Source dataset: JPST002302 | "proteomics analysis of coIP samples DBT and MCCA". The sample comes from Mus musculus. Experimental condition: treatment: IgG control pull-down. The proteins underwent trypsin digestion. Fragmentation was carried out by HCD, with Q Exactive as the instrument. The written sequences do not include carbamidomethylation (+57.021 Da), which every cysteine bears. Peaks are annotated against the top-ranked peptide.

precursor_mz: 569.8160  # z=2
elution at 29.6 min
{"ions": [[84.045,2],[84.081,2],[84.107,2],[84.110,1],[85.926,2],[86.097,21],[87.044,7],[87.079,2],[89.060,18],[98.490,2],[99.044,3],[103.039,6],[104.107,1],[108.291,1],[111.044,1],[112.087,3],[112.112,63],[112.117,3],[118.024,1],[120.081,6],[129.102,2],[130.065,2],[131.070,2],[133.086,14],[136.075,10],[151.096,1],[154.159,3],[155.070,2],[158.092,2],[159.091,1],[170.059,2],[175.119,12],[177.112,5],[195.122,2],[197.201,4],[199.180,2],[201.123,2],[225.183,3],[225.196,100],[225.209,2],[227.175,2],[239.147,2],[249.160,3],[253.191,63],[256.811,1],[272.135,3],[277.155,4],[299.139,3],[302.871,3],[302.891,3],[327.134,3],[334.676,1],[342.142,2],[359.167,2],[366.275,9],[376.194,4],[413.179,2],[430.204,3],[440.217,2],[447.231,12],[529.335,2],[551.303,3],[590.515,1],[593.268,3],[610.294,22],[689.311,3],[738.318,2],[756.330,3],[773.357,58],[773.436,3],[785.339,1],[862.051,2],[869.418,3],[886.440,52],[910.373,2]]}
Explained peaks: y1 = 175.12 | y3 = 376.19 | y4 = 447.23 | y5 = 610.29 | y6 = 773.36 | y7 = 886.44 | b2 = 253.19 | b3 = 366.28 | b4 = 529.34 | y1-NH3 = 158.09 | y2-NH3 = 272.14 | y3-NH3 = 359.17 | y4-NH3 = 430.20 | y5-NH3 = 593.27 | y6-NH3 = 756.33 | y7-NH3 = 869.42 | a1 = 112.11 | a2 = 225.20 | LI-CO internal = 199.18 | LI internal = 227.18 | IY-CO internal = 249.16 | IY internal = 277.16 | YY-CO internal = 299.14 | YY internal = 327.13 | IYY internal = 440.22 | immonium L/I = 86.10 | immonium R-NH3 = 112.09 | immonium Y = 136.08
Top candidate: [Delta:H(2)C(2)]-LLIYYASNR
Probability: 0.85
Competing matches: something unlisted, 0.15
Modifications: an acetaldehyde adduct on the N-terminus | Calculated mass: 1137.6182 Da | Bond coverage: 6 of 8